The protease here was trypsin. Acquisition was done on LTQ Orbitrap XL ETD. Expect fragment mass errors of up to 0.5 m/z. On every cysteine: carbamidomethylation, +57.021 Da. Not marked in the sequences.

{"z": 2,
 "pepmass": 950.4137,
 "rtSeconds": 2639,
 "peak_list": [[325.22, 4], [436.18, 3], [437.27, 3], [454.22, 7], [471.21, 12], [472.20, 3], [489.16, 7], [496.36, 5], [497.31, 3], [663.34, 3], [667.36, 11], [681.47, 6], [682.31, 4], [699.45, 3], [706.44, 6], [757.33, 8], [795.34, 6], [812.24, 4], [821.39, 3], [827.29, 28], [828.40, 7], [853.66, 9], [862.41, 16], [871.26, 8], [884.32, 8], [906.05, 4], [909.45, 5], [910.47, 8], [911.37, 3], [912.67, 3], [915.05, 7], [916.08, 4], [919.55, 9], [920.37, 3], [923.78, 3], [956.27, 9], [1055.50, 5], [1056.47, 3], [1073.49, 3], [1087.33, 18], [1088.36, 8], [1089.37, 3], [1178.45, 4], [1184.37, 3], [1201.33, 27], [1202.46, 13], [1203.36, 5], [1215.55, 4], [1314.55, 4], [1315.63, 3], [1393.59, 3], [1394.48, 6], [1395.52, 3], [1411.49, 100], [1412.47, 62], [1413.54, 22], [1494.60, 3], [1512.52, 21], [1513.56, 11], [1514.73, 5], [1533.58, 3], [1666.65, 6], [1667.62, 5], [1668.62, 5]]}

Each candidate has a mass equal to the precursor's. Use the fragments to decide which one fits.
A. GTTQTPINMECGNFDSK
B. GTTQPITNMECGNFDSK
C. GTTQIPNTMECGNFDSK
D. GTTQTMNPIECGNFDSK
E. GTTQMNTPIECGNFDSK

(A)
Matching the b and y ions to the spectrum gives 15 for A, 11 for B, 9 for C, 11 for D and 8 for E.

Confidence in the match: confident, 99%
Ion assignments:
471.21: b5-18
489.16: b5
667.36: y6
706.44: y12(2+)
795.34: b8-18
827.29: y7
828.40: y7 13C
862.41: y15-18(2+)
871.26: y15(2+)
956.27: y8
1055.50: b10-18
1073.49: b10
1087.33: y9
1088.36: y9 13C
1184.37: y10-17
1201.33: y10
1202.46: y10 13C
1215.55: b11-18
1314.55: y11
1315.63: y11 13C
1393.59: y12-18
1394.48: y12-17
1395.52: y12-17 13C
1411.49: y12
1412.47: y12 13C
1494.60: y13-18
1512.52: y13
1513.56: y13 13C
1533.58: b14-18
1666.65: b15
1667.62: b15 13C